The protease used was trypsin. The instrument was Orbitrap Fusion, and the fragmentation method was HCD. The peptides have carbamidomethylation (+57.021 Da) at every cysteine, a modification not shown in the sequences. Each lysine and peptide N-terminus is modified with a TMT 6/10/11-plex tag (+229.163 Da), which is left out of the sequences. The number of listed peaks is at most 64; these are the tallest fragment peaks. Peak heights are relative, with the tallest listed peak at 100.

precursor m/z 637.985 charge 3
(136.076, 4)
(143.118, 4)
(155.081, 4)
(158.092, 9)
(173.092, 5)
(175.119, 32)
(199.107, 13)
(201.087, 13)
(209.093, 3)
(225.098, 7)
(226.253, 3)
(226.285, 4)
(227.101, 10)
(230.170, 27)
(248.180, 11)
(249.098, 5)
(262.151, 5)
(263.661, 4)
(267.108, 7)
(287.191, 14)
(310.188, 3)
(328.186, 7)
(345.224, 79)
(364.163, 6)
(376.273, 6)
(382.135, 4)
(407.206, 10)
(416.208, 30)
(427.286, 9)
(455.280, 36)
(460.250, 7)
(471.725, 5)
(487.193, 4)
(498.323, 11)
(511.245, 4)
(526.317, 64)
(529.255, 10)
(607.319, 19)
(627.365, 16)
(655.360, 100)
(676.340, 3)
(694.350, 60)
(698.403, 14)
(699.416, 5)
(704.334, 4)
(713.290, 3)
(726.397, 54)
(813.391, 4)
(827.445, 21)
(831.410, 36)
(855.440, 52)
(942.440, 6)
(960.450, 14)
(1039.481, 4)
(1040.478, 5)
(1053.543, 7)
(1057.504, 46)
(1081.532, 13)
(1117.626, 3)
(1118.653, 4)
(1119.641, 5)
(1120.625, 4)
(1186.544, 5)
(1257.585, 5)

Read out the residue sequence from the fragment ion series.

From precursor m/z 637.985 and charge 3+, the neutral mass comes to 1910.933 Da.

We read the y series from the C-terminus, starting from water plus a proton (19.018):
y1 175.119: +156.101 = R
y3 345.224: +170.105 = tentatively A + V, or G + L/I, order unknown
y4 460.250: +115.026 = D
y5 607.319: +147.069 = F
y6 694.350: +87.031 = S
y7 831.410: +137.060 = H
y8 960.450: +129.040 = E
y9 1057.504: +97.054 = P
y10 1186.544: +129.040 = E
y11 1257.585: +71.041 = A
MH+ minus the last y ion: 654.36 = unidentified residues

b fragments, read from the N-terminus, starting with one proton (1.007):
b1 287.191: +286.184 = G with the terminal +229.16
b3 455.280: +168.089 = tentatively A + P, order unknown
b4 526.317: +71.037 = A
b5 655.360: +129.043 = E
b6 726.397: +71.037 = A
b7 855.440: +129.043 = E
b9 1081.532: +226.092 = tentatively E + P, order unknown

Combined: G[168.089]AEAEPEHSFD[170.105]R. These steps give only the mass of each gap.

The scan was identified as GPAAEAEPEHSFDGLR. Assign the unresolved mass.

Gap 168.089 -> PA (168.090)
Gap 170.105 -> GL (170.106)
Calculated mass 1910.933 Da; observed 1910.933 Da.

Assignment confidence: secure, 99%
Assigned peaks: y1 = 175.12 | y3 = 345.22 | y4 = 460.25 | y5 = 607.32 | y6 = 694.35 | y7 = 831.41 | y7 2+ = 416.21 | y8 = 960.45 | y9 = 1057.50 | y9 2+ = 529.26 | y10 = 1186.54 | y11 = 1257.59 | b1 = 287.19 | b3 = 455.28 | b4 = 526.32 | b5 = 655.36 | b6 = 726.40 | b7 = 855.44 | b9 = 1081.53 | y1-NH3 = 158.09 | y6-H2O = 676.34 | y7-H2O 2+ = 407.21 | y8-H2O = 942.44 | y8-H2O 2+ = 471.73 | y9-NH3 = 1040.48 | a3 = 427.29 | a4 = 498.32 | a5 = 627.37 | a6 = 698.40 | a7 = 827.45 | a9 = 1053.54 | AE-CO internal = 173.09 | EP-CO internal = 199.11 | AE internal = 201.09 | EP-H2O internal = 209.09 | HS internal = 225.10 | EP internal = 227.10 | EH-H2O internal = 249.10 | EH internal = 267.11 | PEH internal = 364.16 | HSFD internal = 487.19 | PEHSFD internal = 713.29 | tag ion = 230.17